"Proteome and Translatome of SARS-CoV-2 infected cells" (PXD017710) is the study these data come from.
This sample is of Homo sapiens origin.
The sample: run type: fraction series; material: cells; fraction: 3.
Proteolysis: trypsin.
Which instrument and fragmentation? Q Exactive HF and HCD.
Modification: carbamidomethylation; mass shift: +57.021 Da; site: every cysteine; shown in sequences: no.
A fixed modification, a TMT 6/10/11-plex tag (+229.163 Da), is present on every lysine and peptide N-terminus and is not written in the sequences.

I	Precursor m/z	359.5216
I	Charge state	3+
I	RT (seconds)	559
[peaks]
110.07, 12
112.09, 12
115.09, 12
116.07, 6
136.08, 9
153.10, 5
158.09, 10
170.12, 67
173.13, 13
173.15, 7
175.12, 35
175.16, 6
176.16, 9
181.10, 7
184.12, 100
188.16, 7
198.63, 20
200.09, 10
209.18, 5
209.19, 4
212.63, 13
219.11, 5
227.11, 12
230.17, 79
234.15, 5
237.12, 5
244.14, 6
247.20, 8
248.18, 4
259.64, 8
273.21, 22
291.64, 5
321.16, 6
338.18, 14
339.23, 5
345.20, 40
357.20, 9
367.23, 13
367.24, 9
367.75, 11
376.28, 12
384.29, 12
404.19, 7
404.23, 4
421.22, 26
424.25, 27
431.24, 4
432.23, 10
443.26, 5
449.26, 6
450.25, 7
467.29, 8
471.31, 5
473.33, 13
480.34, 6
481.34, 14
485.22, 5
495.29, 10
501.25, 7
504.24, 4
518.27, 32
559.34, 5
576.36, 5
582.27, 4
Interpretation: HGAPM[Oxidation]YR (99%)
PTMs: oxidation on M5
Explained intensity: 50%
Cleavages seen: 6 of 6
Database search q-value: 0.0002
Observed mass: 1075.543 Da
Order not shown by the fragments: none
Assigned peaks: 110.07 -> immonium H | 112.09 -> immonium R-NH3 | 136.08 -> immonium Y | 158.09 -> y1-NH3 | 175.12 -> y1 | 184.12 -> b1++ | 212.63 -> b2++ | 230.17 -> intact tag | 259.64 -> y4-CH4SO++ | 291.64 -> y4++ | 321.16 -> y2-NH3 | 338.18 -> y2 | 339.23 -> a1 | 367.23 -> b1 | 421.22 -> y3-CH4SO | 424.25 -> b2 | 467.29 -> a3 | 485.22 -> y3 | 495.29 -> b3 | 518.27 -> y4-CH4SO | 582.27 -> y4